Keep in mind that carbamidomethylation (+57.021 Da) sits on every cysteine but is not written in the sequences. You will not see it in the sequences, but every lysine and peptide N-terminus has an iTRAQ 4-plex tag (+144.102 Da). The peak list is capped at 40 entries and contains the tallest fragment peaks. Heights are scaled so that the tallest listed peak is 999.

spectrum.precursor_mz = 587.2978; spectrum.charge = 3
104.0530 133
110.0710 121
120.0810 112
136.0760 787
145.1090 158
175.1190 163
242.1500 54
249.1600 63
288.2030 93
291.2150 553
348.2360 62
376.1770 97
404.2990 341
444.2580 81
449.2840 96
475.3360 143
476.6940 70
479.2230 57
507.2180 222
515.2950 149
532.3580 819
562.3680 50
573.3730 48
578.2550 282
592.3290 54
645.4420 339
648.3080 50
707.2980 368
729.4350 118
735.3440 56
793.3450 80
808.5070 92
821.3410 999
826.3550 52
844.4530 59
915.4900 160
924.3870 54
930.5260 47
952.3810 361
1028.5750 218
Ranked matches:
* ACMAENMYLGALK (prob. 99%)
Modified residues: only the fixed ones; Calculated monoisotopic mass: 1758.8711 Da; Error: +0.3 ppm; Matched intensity: 76%; Source protein: Prostate and testis expressed 5 (Pate5, Q9D262); Taxon: Mus musculus; Residues whose order the peaks leave open: A1-C2
Peak identities: imm M at 104.0530 | imm Y at 136.0760 | intact tag at 145.1090 | int(LGA) at 242.1500 | y1 at 291.2150 | b2 at 376.1770 | y2 at 404.2990 | y3 at 475.3360 | a3 at 479.2230 | b3 at 507.2180 | y4 at 532.3580 | b4 at 578.2550 | y5 at 645.4420 | b5 at 707.2980 | a6 at 793.3450 | y6 at 808.5070 | b6 at 821.3410 | a7 at 924.3870 | b7 at 952.3810

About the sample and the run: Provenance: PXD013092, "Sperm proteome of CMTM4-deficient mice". Material from Mus musculus was analysed. Conditions of this sample: material: sperm; itraq mix: Cmtm4 knockout and wild type. Proteolytic enzyme: trypsin. Tandem mass spectra were obtained on Q Exactive.